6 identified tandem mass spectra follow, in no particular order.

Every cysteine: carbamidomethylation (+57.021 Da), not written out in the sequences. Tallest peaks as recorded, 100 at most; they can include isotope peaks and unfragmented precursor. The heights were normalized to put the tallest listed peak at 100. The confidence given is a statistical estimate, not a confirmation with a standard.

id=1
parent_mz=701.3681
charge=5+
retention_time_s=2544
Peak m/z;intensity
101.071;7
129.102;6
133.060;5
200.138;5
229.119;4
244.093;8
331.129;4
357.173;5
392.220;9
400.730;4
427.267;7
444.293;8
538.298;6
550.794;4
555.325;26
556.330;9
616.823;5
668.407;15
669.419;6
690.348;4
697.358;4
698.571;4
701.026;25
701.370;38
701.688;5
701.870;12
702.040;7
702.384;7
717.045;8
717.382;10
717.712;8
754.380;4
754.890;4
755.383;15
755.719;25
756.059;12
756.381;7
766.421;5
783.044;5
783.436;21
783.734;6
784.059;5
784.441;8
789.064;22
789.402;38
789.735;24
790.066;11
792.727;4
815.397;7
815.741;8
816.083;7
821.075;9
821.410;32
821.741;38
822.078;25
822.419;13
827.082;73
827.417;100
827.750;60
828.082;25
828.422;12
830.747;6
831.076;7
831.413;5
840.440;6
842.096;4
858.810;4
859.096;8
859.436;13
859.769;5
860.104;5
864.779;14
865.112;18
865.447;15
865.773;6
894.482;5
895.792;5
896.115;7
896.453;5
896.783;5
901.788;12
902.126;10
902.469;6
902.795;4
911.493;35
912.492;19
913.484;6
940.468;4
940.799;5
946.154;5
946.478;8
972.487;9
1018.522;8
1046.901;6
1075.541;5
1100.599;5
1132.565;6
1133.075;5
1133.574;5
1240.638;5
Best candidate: KANLQIDQINTDLNLERSHAQKNENARQQL
Confidence in the match: strong
Error: +0.1 ppm
Explained intensity: 61%
Protein: Myosin-9 (MYH9, P35579)
Identified fragments:
827.42  y21^3+ isotope
827.08  y21^3+
827.75  y21^3+ 2nd isotope
701.37  parent^5+
789.40  y20^3+ isotope
911.49  b8
555.33  b5
755.72  y19^3+ isotope
828.08  y21^3+ 3rd isotope
789.74  y20^3+ 2nd isotope
789.06  y20^3+
783.44  b7
912.49  b8 isotope
865.11  y22^3+ isotope
865.45  y22^3+ 2nd isotope
668.41  b6
755.38  y19^3+
864.78  y22^3+
756.06  y19^3+ 2nd isotope
790.07  y20^3+ 3rd isotope
717.38  y18^3+ isotope
392.22  b7^2+
972.49  y8
556.33  b5 isotope
717.05  y18^3+
784.44  b7 isotope
717.71  y18^3+ 2nd isotope
244.09  int(DQ)
1018.52  y17^2+
427.27  b4
101.07  imm Q
1132.57  y19^2+
538.30  b5-17
840.44  y14^2+
766.42  b7-17
1133.08  y19^2+ isotope
1133.57  y19^2+ 2nd isotope
200.14  b2
550.79  y9^2+
229.12  int(ID)

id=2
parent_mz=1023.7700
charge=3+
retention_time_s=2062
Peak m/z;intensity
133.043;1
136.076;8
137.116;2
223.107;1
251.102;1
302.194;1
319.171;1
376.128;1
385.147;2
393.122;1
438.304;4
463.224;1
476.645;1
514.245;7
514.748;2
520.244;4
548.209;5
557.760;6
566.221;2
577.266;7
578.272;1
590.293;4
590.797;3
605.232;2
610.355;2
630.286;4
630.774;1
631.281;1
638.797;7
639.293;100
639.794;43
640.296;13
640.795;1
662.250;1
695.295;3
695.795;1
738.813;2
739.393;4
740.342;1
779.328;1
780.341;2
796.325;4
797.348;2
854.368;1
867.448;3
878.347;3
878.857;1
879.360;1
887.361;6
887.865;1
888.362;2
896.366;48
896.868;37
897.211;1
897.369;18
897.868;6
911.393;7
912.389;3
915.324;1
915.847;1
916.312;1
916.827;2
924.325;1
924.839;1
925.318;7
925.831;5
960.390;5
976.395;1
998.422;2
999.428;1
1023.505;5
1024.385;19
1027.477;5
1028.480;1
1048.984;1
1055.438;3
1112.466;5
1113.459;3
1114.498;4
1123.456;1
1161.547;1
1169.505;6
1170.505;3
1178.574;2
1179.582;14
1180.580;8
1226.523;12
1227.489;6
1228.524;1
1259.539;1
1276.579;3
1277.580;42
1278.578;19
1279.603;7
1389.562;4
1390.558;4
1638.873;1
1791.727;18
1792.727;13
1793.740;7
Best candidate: [+43.0058]-RGGSGGSYGRGSRGGSGGSYGGGGSGGGYGGGSGSR
Confidence in the match: strong
Error: -9.6 ppm
Explained intensity: 37%
Protein: Keratin, type I cytoskeletal 9 (KRT9, P35527)
Identified fragments:
896.37  y23^2+
896.87  y23^2+ isotope
1791.73  y23
897.37  y23^2+ 2nd isotope
1792.73  y23 isotope
1226.52  y16
136.08  imm Y
577.27  y7
1793.74  y23 2nd isotope
911.39  y11
897.87  y23^2+ 3rd isotope
887.36  y23-18^2+
1169.51  y15
1112.47  y14
1389.56  y17
520.24  y6
1390.56  y17 isotope
1055.44  y13
1170.51  y15 isotope
912.39  y11 isotope
695.30  y17^2+
888.36  y23-18^2+ 2nd isotope
797.35  y9
780.34  y9-17
998.42  y12
738.81  y18^2+
854.37  y10
319.17  y3
887.87  y23-18^2+ isotope
578.27  y7 isotope
223.11  y5-18^2+
695.80  y17^2+ isotope
463.22  y5
779.33  y9-18
999.43  y12 isotope
740.34  y8

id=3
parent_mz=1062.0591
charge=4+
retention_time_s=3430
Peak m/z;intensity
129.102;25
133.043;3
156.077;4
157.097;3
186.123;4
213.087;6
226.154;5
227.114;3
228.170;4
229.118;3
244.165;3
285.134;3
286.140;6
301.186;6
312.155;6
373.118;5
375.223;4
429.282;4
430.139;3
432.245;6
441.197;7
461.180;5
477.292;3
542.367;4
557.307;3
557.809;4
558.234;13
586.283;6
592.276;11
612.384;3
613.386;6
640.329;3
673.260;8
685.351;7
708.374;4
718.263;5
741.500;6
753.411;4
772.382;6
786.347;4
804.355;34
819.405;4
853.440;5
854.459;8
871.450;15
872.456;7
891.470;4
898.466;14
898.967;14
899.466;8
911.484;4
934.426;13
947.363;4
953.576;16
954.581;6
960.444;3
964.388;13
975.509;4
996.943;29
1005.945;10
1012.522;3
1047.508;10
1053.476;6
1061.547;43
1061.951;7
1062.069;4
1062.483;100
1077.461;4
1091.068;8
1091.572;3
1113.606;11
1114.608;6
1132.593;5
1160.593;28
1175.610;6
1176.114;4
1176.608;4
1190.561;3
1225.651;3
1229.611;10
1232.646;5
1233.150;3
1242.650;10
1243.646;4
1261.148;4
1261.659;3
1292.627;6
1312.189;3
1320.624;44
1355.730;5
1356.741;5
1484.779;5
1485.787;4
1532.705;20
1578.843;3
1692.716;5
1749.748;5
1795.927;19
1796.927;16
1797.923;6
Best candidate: KGDVDVSLPKLEGDLTGPSVDVEVPDVELECPDAKLKGPK
Confidence in the match: strong
Error: +7.0 ppm
Explained intensity: 33%
Protein: Neuroblast differentiation-associated protein AHNAK (AHNAK, Q09666)
Identified fragments:
1160.59  y21-17^2+
129.10  y1-18
1795.93  y16
1796.93  y16 isotope
953.58  y9
898.47  y16^2+
898.97  y16^2+ isotope
1113.61  y10
1242.65  y11
899.47  y16^2+ 2nd isotope
441.20  int(EVPD)
1114.61  y10 isotope
954.58  y9 isotope
741.50  y7
1797.92  y16 2nd isotope
286.14  int(GDL)
312.16  int(VPD)
301.19  y3
1484.78  y13
1355.73  y12
373.12  int(CPD)
226.15  y2-18
1356.74  y12 isotope
429.28  y4
1243.65  y11 isotope
1485.79  y13 isotope
186.12  b2
911.48  b9
557.81  y10^2+ isotope
708.37  b21^3+
542.37  y5
557.31  y10^2+
1012.52  y18^2+
477.29  y9^2+
244.17  y2
640.33  int(PKLEGD)
133.04  imm C(cam)

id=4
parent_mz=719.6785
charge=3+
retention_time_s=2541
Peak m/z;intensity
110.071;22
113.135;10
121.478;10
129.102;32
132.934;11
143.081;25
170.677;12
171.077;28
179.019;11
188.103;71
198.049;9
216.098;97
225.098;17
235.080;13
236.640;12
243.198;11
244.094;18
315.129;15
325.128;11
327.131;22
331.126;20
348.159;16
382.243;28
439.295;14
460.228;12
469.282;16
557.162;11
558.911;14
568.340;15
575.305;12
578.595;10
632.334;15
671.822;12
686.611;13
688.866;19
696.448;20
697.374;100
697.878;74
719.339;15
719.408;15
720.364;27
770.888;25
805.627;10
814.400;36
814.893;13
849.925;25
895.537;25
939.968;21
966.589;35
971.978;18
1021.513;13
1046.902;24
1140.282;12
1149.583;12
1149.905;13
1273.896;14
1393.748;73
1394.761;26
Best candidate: NTDQASM[+15.9949]PDNTAAQKVSHLL
Confidence in the match: very strong
Error: -1.4 ppm
Explained intensity: 62%
Protein: Myosin-9 (MYH9, P35579)
Identified fragments:
697.37  y13^2+
216.10  b2
697.88  y13^2+ isotope
1393.75  y13
188.10  a2
814.40  y15^2+
966.59  y9
382.24  y3
1394.76  y13 isotope
143.08  int(AA)
895.54  y8
849.93  y16^2+
770.89  y14^2+
327.13  int(PDN)
110.07  imm H
696.45  y6
331.13  b3
688.87  y13-17^2+
244.09  int(DQ)
225.10  int(SH)
469.28  y4
315.13  int(DQA)
568.34  y5

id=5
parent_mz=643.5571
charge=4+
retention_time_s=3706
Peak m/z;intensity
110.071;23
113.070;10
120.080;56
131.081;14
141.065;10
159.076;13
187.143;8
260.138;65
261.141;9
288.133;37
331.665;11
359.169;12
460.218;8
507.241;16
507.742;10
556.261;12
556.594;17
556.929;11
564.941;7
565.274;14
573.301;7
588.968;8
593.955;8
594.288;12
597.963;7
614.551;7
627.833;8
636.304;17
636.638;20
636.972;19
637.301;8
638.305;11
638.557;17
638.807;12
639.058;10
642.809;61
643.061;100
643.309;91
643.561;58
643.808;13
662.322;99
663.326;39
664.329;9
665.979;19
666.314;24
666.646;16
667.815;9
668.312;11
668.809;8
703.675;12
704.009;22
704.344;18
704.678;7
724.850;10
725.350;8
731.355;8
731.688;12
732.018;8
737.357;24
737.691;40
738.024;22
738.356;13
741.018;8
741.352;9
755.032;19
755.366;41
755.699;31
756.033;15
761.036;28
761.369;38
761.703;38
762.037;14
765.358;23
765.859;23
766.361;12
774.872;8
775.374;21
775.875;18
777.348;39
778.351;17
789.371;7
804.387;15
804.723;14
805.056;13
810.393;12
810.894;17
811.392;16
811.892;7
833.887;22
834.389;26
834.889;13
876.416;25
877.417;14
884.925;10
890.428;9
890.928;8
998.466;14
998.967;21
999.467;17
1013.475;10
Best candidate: [+42.0106]-TFATLSELHCDKLHVDPENFR
Confidence in the match: very strong
Error: -9.0 ppm
Explained intensity: 53%
Protein: Hemoglobin subunit beta (HBB, P68871)
Identified fragments:
662.32  y5
643.56  parent^4+
120.08  imm F
737.69  y18^3+ isotope
663.33  y5 isotope
777.35  y6
761.37  y19^3+ isotope
761.70  y19^3+ 2nd isotope
761.04  y19^3+
834.39  y13^2+ isotope
876.42  y7
666.31  y16^3+ isotope
737.36  y18^3+
110.07  imm H
765.86  y12^2+ isotope
765.36  y12^2+
833.89  y13^2+
704.01  y17^3+ isotope
738.02  y18^3+ 2nd isotope
998.97  y16^2+ isotope
665.98  y16^3+
704.34  y17^3+ 2nd isotope
556.59  y13^3+ isotope
778.35  y6 isotope
999.47  y16^2+ 2nd isotope
507.24  y8^2+
666.65  y16^3+ 2nd isotope
565.27  y4
998.47  y16^2+
762.04  y19^3+ 3rd isotope
877.42  y7 isotope
643.81  parent^4+ isotope
834.89  y13^2+ 2nd isotope
738.36  y18^3+ 3rd isotope
766.36  y12^2+ 2nd isotope
703.68  y17^3+
594.29  y14^3+ isotope
556.26  y13^3+
331.67  y5^2+
556.93  y13^3+ 2nd isotope
1013.48  y8
507.74  y8^2+ isotope
664.33  y5 2nd isotope
890.43  y14^2+
593.96  y14^3+
890.93  y14^2+ isotope
627.83  y10^2+
704.68  y17^3+ 3rd isotope

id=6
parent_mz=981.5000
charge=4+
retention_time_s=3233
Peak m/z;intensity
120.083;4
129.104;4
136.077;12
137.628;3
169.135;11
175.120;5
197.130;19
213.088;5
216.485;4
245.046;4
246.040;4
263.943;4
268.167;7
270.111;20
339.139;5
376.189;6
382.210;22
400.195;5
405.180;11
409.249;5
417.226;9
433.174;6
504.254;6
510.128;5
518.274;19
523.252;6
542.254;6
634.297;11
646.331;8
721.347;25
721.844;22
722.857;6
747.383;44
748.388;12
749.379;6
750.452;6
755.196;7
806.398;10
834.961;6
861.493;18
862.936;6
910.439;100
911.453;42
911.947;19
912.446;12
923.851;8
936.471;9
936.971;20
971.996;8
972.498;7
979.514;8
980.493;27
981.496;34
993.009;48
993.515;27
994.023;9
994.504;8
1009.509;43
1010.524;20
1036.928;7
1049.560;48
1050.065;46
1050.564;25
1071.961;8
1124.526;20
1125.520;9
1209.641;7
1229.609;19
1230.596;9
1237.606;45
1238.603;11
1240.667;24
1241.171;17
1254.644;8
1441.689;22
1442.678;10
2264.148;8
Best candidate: QRDPAITSILEKM[+15.9949]DIFLLPVANPDGYVYTQTQNR
Confidence in the match: strong
Error: -5.8 ppm
Explained intensity: 35%
Protein: Carboxypeptidase A4 (CPA4, Q9UI42)
Identified fragments:
910.44  y7
747.38  y6
1009.51  y8
721.35  y12^2+
721.84  y12^2+ isotope
382.21  int(PVAN)
1441.69  y12
270.11  int(PDG)
1229.61  y10
518.27  y4
748.39  y6 isotope
136.08  imm Y
417.23  y3
646.33  y5
268.17  int(PVA)
376.19  int(DIF)
433.17  int(PDGY)
504.25  int(KM[+15.9949]DI)
175.12  y1
400.20  b3
120.08  imm F

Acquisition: The sample was prepared from Homo sapiens. Fragmentation was done with HCD.